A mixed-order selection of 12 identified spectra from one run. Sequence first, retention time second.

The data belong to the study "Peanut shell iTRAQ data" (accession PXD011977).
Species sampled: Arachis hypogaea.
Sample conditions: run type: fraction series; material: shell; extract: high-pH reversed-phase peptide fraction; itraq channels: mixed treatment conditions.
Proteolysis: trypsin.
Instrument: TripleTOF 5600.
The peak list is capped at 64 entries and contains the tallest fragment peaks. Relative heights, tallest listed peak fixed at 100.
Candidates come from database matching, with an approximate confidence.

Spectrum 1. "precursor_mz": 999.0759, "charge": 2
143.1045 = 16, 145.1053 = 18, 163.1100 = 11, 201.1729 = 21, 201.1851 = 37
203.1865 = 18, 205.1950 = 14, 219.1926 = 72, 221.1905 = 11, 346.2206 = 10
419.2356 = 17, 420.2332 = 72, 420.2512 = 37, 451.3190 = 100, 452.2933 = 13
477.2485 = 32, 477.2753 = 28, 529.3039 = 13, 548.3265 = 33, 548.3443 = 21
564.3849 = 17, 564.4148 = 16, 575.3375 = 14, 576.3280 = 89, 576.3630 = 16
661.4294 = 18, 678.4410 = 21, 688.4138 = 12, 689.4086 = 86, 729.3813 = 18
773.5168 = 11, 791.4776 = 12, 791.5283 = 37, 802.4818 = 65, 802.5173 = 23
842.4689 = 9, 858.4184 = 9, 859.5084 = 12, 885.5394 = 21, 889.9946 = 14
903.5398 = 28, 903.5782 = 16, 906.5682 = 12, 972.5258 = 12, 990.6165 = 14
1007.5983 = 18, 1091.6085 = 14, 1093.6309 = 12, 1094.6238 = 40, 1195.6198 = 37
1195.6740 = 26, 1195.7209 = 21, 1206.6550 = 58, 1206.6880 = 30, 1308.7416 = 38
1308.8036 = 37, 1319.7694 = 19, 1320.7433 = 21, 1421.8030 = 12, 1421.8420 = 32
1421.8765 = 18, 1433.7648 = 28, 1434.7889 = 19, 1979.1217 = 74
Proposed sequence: [iTRAQ8plex]-DGVILTSTDLNIK[iTRAQ8plex], 0.99
Fragment assignments:
451.3190 → y1
678.4410 → y3
791.5283 → y4
906.5682 → y5
1007.5983 → y6
1094.6238 → y7
1195.6740 → y8
1308.7416 → y9
1421.8420 → y10
420.2332 → b1
477.2485 → b2
576.3280 → b3
689.4086 → b4
802.4818 → b5
903.5398 → b6
1091.6085 → b8
1206.6550 → b9
1433.7648 → b11
661.4294 → y3-NH3
773.5168 → y4-H2O
885.5394 → b6-H2O
548.3265 → a3
Recorded at 30.1 min

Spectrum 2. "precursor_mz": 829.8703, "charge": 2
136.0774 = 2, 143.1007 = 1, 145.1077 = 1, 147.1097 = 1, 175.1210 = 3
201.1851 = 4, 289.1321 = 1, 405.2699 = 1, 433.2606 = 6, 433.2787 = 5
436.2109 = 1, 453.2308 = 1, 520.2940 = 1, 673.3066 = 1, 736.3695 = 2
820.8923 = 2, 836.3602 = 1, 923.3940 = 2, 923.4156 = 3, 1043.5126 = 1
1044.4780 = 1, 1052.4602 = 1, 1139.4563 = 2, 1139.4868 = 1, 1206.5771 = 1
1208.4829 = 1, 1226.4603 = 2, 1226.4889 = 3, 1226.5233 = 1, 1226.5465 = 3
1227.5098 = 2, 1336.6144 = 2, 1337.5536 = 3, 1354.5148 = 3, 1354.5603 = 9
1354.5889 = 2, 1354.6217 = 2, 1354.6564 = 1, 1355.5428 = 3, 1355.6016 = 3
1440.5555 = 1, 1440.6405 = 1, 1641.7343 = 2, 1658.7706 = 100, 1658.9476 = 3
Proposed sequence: [iTRAQ8plex]-QSSESYGYFMR, 0.99
Fragment assignments:
175.1210 → y1
453.2308 → y3
673.3066 → y5
836.3602 → y6
923.4156 → y7
1052.4602 → y8
1139.4868 → y9
1226.5233 → y10
433.2787 → b1
520.2940 → b2
736.3695 → b4
1043.5126 → b7
1206.5771 → b8
289.1321 → y2-NH3
436.2109 → y3-NH3
1208.4829 → y10-H2O
1336.6144 → b9-NH3
405.2699 → a1
820.8923 → prec-H2O²⁺
136.0774 → immonium Y
Recorded at 19.1 min

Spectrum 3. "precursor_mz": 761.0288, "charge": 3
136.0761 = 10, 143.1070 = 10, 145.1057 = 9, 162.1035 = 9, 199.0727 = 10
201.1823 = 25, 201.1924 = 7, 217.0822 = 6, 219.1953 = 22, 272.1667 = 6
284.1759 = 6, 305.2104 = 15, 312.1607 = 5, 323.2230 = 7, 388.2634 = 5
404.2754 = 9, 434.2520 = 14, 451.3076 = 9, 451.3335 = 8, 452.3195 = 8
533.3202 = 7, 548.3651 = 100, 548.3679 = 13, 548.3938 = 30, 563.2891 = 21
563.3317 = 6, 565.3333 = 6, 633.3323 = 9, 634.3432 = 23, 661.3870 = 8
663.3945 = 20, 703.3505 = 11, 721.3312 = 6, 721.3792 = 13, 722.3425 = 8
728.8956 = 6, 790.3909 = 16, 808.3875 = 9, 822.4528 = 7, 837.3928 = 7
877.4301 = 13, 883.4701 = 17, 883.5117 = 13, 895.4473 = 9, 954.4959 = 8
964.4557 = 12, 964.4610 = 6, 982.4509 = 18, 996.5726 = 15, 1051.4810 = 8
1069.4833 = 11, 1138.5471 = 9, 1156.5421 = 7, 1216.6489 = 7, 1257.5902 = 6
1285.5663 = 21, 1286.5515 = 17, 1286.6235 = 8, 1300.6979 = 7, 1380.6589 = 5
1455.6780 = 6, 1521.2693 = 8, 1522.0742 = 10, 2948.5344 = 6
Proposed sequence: [iTRAQ8plex]-EEASSSSSSELGYDPK[iTRAQ8plex], 0.99
Fragment assignments:
451.3076 → y1
548.3679 → y2
663.3945 → y3
883.4701 → y5
996.5726 → y6
434.2520 → b1
563.2891 → b2
634.3432 → b3
721.3792 → b4
808.3875 → b5
895.4473 → b6
982.4509 → b7
1069.4833 → b8
1156.5421 → b9
1285.5663 → b10
1455.6780 → b12
703.3505 → b4-H2O
790.3909 → b5-H2O
877.4301 → b6-H2O
964.4557 → b7-H2O
1051.4810 → b8-H2O
1380.6589 → b11-H2O
136.0761 → immonium Y
305.2104 → tag ion
Recorded at 10.2 min

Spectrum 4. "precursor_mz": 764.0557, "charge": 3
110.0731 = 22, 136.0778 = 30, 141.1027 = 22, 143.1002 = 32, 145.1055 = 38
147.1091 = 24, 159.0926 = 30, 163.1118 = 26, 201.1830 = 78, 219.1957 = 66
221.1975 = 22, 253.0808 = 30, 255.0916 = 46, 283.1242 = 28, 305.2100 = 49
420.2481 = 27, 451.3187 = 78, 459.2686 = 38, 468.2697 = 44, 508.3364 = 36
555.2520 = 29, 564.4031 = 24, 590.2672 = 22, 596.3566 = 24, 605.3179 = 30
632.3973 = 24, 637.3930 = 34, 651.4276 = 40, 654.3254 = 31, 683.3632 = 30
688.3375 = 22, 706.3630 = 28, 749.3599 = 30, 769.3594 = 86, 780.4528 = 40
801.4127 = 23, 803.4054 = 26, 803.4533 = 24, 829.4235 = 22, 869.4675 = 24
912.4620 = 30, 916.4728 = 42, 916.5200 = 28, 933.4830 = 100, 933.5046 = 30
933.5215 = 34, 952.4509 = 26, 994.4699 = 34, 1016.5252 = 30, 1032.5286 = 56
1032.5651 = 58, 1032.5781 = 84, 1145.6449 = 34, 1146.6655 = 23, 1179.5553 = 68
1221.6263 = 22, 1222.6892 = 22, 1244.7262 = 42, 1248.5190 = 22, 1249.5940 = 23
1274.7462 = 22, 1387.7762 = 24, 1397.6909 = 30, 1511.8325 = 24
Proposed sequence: [iTRAQ8plex]-SFDDPQNAAFLESIK[iTRAQ8plex], 0.99
Fragment assignments:
451.3187 → y1
564.4031 → y2
651.4276 → y3
769.3594 → b4
994.4699 → b6
1179.5553 → b8
1397.6909 → b10
305.2100 → tag ion
Recorded at 36.2 min

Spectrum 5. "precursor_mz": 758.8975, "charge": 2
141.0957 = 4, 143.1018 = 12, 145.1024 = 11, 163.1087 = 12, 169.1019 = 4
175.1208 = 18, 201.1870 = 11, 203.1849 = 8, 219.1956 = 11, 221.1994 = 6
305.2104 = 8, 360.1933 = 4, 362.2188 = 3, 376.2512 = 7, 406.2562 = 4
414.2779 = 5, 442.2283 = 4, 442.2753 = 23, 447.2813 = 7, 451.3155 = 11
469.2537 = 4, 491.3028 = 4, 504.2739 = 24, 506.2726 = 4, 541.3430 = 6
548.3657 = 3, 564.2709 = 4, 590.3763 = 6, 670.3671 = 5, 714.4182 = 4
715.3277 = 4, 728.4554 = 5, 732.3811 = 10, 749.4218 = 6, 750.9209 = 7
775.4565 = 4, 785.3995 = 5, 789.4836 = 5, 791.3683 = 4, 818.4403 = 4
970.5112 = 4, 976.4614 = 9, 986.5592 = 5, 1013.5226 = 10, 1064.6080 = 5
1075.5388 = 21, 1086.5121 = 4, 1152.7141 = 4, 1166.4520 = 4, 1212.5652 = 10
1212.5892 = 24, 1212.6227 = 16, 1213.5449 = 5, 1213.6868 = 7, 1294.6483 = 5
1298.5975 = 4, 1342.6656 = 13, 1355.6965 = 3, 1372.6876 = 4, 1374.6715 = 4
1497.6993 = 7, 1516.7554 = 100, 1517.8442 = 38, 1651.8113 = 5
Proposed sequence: [iTRAQ8plex]-HVEDLDTIDR, 0.95
Fragment assignments:
175.1208 → y1
504.2739 → y4
732.3811 → y6
976.4614 → y8
1075.5388 → y9
442.2753 → b1
541.3430 → b2
785.3995 → b4
1013.5226 → b6
1342.6656 → b9
414.2779 → a1
Recorded at 10.3 min

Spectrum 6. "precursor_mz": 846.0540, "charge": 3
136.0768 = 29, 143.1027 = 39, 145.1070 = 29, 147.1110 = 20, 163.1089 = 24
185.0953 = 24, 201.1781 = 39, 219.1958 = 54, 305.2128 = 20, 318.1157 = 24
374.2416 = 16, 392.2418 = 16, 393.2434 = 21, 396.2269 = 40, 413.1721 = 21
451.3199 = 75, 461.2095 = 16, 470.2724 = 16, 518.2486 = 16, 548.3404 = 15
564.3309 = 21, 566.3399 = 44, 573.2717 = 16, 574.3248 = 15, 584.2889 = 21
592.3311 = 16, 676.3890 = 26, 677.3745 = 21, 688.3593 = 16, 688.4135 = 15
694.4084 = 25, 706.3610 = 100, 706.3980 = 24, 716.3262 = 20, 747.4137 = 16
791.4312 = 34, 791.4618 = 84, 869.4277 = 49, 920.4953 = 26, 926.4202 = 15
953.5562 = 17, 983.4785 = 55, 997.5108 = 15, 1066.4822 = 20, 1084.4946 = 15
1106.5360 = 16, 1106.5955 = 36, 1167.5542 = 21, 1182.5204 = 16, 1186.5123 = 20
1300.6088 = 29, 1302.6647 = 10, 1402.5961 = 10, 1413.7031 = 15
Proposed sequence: [iTRAQ8plex]-SEANYGGTTNMGEEPQDK[iTRAQ8plex], 0.99
Fragment assignments:
451.3199 → y1
566.3399 → y2
694.4084 → y3
791.4618 → y4
396.2269 → y4²⁺
920.4953 → y5
392.2418 → b1
592.3311 → b3
706.3610 → b4
869.4277 → b5
983.4785 → b7
548.3404 → y2-H2O
676.3890 → y3-H2O
677.3745 → y3-NH3
574.3248 → b3-H2O
688.3593 → b4-H2O
1167.5542 → b9-H2O
564.3309 → a3
136.0768 → immonium Y
305.2128 → tag ion
Recorded at 8.7 min

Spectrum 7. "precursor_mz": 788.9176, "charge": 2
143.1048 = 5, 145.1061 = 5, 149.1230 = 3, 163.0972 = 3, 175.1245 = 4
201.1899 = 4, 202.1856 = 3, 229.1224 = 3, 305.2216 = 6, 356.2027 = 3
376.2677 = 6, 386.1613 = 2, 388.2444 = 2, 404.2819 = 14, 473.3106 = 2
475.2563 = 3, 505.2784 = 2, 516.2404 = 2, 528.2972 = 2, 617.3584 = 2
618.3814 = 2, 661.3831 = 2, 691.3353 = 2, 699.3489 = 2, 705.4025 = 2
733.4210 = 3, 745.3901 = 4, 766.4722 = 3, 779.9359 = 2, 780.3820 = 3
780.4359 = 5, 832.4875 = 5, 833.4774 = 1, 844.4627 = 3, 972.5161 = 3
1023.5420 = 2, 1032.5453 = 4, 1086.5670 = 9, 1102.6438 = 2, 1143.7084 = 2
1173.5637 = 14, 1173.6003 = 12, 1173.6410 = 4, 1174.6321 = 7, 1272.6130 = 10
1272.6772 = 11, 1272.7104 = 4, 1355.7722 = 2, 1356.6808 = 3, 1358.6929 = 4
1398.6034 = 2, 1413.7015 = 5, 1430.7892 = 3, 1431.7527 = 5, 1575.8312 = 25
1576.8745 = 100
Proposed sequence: [iTRAQ8plex]-VSNQVQAATQAR, 0.99
Fragment assignments:
475.2563 → y4
745.3901 → y7
844.4627 → y8
972.5161 → y9
1086.5670 → y10
1173.6003 → y11
404.2819 → b1
733.4210 → b4
832.4875 → b5
356.2027 → y3-H2O
528.2972 → y5-H2O
473.3106 → b2-H2O
779.9359 → prec-H2O²⁺
780.4359 → prec-NH3²⁺
1576.8745 → prec
Recorded at 8.4 min

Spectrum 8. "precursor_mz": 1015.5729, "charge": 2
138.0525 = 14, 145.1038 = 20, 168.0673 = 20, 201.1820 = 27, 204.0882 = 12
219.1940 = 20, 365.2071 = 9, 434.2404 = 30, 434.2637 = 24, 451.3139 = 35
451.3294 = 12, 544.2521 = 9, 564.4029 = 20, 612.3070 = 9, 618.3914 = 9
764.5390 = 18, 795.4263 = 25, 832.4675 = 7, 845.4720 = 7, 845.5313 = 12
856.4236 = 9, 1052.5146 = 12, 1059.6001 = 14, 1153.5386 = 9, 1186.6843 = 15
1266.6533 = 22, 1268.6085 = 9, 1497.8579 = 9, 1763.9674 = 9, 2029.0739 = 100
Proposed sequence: [iTRAQ8plex]-EVFDQETISLLK[iTRAQ8plex], 0.99
Fragment assignments:
451.3139 → y1
564.4029 → y2
618.3914 → y8²⁺
1497.8579 → y10
434.2637 → b1
795.4263 → b4
1052.5146 → b6
1266.6533 → b8
Recorded at 38.2 min

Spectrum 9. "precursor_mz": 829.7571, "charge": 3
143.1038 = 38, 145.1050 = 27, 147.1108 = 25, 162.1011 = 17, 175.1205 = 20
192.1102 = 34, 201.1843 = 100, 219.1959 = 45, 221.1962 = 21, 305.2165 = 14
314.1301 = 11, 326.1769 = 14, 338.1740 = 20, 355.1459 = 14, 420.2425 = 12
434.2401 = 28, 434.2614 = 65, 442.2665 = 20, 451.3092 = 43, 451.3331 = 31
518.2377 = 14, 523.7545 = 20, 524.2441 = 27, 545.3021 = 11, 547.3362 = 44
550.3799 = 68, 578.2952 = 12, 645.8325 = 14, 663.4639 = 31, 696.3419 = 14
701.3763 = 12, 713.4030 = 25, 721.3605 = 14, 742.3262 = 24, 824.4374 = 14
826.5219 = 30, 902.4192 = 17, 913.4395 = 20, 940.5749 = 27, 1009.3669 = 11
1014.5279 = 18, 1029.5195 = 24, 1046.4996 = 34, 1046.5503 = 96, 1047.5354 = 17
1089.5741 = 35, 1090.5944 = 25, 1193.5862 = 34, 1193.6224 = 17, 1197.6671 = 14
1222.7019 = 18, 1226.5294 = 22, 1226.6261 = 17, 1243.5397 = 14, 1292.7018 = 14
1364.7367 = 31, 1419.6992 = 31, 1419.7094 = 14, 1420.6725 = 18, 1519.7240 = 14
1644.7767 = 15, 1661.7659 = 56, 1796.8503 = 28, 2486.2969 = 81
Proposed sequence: [iTRAQ8plex]-HFRGEDFPEQNYIVK[iTRAQ8plex], 0.99
Fragment assignments:
451.3092 → y1
550.3799 → y2
663.4639 → y3
826.5219 → y4
940.5749 → y5
1197.6671 → y7
442.2665 → b1
1046.5503 → b6
523.7545 → b6²⁺
1193.5862 → b7
645.8325 → b8²⁺
1419.6992 → b9
1661.7659 → b11
1014.5279 → y14-H2O²⁺
1029.5195 → b6-NH3
1644.7767 → b11-NH3
Recorded at 17.5 min

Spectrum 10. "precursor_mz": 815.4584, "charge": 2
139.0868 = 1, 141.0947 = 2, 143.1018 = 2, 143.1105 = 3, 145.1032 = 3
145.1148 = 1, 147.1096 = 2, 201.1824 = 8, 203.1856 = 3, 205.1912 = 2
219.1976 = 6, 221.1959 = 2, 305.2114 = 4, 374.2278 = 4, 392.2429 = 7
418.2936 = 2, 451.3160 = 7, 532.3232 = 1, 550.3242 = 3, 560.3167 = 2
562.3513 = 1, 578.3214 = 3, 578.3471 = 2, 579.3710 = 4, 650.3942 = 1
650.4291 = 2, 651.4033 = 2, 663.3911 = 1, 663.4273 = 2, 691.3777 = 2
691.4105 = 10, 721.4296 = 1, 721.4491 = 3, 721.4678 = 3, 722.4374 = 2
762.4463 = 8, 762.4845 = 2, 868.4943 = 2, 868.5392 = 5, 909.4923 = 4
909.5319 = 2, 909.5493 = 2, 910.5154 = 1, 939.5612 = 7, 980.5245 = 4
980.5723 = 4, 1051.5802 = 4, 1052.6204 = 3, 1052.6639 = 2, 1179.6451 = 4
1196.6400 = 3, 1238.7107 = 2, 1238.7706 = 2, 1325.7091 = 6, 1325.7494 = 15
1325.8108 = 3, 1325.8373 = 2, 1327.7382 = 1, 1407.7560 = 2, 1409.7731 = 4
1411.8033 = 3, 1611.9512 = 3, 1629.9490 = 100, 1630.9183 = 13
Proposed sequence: [iTRAQ8plex]-SWLAFAAQK[iTRAQ8plex], 0.99
Fragment assignments:
451.3160 → y1
579.3710 → y2
721.4491 → y4
939.5612 → y6
1052.6204 → y7
1238.7107 → y8
392.2429 → b1
578.3214 → b2
691.4105 → b3
762.4463 → b4
1051.5802 → b7
1179.6451 → b8
562.3513 → y2-NH3
560.3167 → b2-H2O
550.3242 → a2
1629.9490 → prec
305.2114 → tag ion
Recorded at 33.3 min

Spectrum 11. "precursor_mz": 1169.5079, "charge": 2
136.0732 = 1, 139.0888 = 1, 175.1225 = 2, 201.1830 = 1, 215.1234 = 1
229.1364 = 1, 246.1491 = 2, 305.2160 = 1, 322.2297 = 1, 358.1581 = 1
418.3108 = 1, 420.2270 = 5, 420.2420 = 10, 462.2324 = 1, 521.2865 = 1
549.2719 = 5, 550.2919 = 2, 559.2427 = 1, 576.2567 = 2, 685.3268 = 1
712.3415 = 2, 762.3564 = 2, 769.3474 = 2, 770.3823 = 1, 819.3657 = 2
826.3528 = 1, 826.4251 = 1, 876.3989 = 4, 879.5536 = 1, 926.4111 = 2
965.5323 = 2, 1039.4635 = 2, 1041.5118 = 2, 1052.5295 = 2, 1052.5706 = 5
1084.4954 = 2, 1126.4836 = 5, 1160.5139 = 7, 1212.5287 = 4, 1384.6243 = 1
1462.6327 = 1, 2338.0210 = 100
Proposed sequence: [iTRAQ8plex]-DEYGGQEESYGGWNESAR, 0.99
Fragment assignments:
462.2324 → y4
762.3564 → y6
819.3657 → y7
876.3989 → y8
1039.4635 → y9
1126.4836 → y10
420.2420 → b1
712.3415 → b3
1212.5287 → b8
1462.6327 → b10
559.2427 → y5-NH3
521.2865 → a2
1160.5139 → prec-H2O²⁺
2338.0210 → prec
136.0732 → immonium Y
305.2160 → tag ion
Recorded at 14.9 min

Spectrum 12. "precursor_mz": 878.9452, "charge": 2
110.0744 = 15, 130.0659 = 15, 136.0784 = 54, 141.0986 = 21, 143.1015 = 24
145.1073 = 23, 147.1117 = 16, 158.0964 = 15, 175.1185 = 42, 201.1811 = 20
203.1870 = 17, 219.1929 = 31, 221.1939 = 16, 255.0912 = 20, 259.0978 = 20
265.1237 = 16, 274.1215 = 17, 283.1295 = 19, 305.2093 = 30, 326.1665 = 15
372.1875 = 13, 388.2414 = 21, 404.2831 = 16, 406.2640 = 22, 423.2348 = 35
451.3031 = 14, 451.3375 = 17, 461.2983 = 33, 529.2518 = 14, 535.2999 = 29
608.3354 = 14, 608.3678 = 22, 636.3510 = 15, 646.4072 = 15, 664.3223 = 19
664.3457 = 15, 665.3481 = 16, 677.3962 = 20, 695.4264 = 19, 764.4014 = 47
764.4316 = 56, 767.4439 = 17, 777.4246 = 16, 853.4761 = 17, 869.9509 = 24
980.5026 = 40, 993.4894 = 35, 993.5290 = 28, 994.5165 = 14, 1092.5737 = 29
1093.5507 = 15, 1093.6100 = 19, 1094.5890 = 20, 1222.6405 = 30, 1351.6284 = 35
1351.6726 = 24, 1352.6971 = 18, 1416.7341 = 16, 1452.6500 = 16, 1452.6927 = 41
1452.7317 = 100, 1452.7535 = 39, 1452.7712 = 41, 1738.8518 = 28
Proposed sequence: [iTRAQ8plex]-TEEITDVLETFR, 0.99
Fragment assignments:
175.1185 → y1
423.2348 → y3
764.4316 → y6
980.5026 → y8
1222.6405 → y10
1351.6726 → y11
406.2640 → b1
535.2999 → b2
664.3457 → b3
777.4246 → b4
993.4894 → b6
1092.5737 → b7
636.3510 → a3
869.9509 → prec-H2O²⁺
Recorded at 54.3 min